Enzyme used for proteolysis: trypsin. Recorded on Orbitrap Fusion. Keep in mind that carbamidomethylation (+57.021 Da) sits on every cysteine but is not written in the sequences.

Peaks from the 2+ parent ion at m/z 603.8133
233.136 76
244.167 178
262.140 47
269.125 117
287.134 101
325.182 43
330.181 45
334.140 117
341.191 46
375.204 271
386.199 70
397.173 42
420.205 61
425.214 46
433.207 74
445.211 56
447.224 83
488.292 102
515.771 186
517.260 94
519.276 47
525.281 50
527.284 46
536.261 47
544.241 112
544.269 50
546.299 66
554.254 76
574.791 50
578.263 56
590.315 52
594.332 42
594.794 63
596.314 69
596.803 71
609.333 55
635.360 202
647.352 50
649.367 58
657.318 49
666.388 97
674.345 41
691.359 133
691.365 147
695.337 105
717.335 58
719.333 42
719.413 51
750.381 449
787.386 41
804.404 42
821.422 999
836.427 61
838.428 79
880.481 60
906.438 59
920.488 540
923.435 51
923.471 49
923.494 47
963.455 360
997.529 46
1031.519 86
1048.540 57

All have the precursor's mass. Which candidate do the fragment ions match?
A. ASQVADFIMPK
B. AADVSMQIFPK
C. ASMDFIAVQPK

Answer: A
Per candidate, the matched b and y ions number 12 for A, 2 for B and 3 for C.

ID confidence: confident, 99%
Fragment annotation:
m/z 244.167: y2
m/z 269.125: b3-18
m/z 287.134: b3
m/z 334.140: int ADF
m/z 375.204: y3
m/z 386.199: b4
m/z 433.207: int VADF
m/z 447.224: int ADFI
m/z 488.292: y4
m/z 515.771: y9-18(2+)
m/z 554.254: b6-18
m/z 635.360: y5
m/z 719.333: b7
m/z 750.381: y6
m/z 804.404: y7-17
m/z 821.422: y7
m/z 920.488: y8
m/z 963.455: b9
m/z 1031.519: y9-17
m/z 1048.540: y9